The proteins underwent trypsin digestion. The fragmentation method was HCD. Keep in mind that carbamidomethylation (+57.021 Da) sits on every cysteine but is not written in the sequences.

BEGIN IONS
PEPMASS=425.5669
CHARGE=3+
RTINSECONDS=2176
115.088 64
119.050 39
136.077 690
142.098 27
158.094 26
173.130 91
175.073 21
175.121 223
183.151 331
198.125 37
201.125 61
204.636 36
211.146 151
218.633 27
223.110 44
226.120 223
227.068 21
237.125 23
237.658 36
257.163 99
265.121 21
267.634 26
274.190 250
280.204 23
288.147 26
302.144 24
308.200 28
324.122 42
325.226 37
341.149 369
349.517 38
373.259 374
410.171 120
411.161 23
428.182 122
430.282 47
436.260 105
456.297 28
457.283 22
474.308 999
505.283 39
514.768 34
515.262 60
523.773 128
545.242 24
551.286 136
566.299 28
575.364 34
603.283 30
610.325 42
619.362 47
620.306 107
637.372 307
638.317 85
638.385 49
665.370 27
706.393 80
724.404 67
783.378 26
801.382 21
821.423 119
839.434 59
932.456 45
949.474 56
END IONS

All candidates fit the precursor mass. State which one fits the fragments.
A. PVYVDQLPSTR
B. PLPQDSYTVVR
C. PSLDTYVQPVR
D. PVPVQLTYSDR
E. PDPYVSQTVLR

Answer: B
The b and y ion matches total 1 for A, 14 for B, 2 for C, 1 for D and 1 for E.

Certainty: very strong
Fragment ions: 136.077 is immonium Y | 158.094 is y1-NH3 | 173.130 is internal TV-CO | 175.121 is y1 | 183.151 is a2 | 198.125 is internal PQ-CO | 201.125 is internal TV | 211.146 is b2 | 226.120 is internal PQ | 237.125 is internal YT-CO | 237.658 is y4++ | 257.163 is y2-NH3 | 265.121 is internal YT | 274.190 is y2 | 280.204 is a3 | 308.200 is b3 | 341.149 is internal PQD | 373.259 is y3 | 428.182 is internal PQDS | 436.260 is b4 | 456.297 is y4-H2O | 457.283 is y4-NH3 | 474.308 is y4 | 523.773 is y9-H2O++ | 551.286 is b5 | 610.325 is a6 | 619.362 is y5-H2O | 620.306 is b6-H2O | 637.372 is y5 | 638.317 is b6 | 706.393 is y6-H2O | 724.404 is y6 | 783.378 is b7-H2O | 801.382 is b7 | 821.423 is y7-H2O | 839.434 is y7 | 949.474 is y8-H2O